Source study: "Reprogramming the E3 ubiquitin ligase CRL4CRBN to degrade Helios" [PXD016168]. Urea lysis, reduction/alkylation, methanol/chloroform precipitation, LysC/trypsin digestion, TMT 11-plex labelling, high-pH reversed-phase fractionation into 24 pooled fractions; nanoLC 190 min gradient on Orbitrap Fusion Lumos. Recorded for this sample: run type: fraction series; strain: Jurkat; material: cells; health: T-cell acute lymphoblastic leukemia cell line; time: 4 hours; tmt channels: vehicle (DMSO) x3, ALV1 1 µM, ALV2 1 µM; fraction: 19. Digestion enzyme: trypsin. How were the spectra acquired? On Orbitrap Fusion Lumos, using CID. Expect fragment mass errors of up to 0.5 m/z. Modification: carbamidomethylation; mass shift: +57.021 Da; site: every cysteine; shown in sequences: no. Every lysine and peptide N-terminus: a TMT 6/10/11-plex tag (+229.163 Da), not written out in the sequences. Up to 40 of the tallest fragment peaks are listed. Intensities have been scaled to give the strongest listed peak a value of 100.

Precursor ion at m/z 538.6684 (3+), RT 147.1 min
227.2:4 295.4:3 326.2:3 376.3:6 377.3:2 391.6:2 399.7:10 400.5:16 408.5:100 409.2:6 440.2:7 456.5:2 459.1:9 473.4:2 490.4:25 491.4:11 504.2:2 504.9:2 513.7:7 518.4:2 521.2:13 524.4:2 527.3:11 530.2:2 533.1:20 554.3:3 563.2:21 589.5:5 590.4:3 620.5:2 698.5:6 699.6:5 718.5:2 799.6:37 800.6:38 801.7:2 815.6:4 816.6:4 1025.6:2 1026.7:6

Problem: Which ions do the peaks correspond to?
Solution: 376.3 (y1 +K), 490.4 (y2 +N), 589.5 (y3 +V), 295.4 (y3 2+), 718.5 (y4 +E), 815.6 (y5 +P), 408.5 (y5 2+), 459.1 (y6 2+ +T), 698.5 (b4), 799.6 (b5 +T), 400.5 (b5 2+), 1025.6 (b7 +PE), 563.2 (b8 2+ or y8-H2O 2+), 533.1 (p-H2O 3+), 491.4 (y2 M+1)

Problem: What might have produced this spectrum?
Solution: {"IEILTPEVNK": "very high"}

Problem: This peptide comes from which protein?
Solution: Pre-mRNA-splicing factor 18 (PRPF18, Q99633), residues 112 to 121.

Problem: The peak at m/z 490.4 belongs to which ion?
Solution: m/z 490.4 is labelled y2, which refers to the last 2 residues (NK), charge 1+.

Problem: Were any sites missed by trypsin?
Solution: Missed sites: 0.